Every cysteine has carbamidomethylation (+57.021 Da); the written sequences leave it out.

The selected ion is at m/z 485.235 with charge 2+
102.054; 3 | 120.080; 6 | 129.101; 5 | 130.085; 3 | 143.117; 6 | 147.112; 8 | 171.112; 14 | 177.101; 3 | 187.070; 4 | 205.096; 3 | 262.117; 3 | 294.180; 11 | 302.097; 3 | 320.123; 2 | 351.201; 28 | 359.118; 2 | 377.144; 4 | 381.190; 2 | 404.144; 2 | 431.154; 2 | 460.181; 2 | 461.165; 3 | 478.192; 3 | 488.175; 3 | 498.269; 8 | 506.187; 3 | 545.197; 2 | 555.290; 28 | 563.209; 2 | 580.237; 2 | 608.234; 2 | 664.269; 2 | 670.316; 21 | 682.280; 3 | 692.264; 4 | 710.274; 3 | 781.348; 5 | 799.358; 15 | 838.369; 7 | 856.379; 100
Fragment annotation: imm E at 102.054, imm F at 120.080, y1-H2O at 129.101, y1-NH3 at 130.085, a2 at 143.117, y1 at 147.112, b2 at 171.112, internal-GF-CO at 177.101, internal-GE at 187.070, internal-GF at 205.096, internal-GFG at 262.117, y2 at 294.180, internal-GED at 302.097, internal-DGF at 320.123, y3 at 351.201, internal-GEDG at 359.118, internal-DGFG at 377.144, y4 at 498.269, y5 at 555.290, y6 at 670.316, y7-H2O at 781.348, y7 at 799.358, y8-H2O at 838.369, y8 at 856.379
Candidates, best first: {"IGEDGFGFK": "near certain, 99%"}
Modified residues: none
Share of listed intensity explained: 88%
Bonds covered: 8 of 8
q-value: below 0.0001
Stretches of unproven order: none

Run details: The specimen is from Flavobacterium johnsoniae UW101. Recorded for this sample: strain: UW101; material: soluble fraction; extract: SDS-PAGE gel bands, trypsin digest. Proteins were subjected to digestion with trypsin. Instrument of acquisition: Orbitrap Fusion Lumos.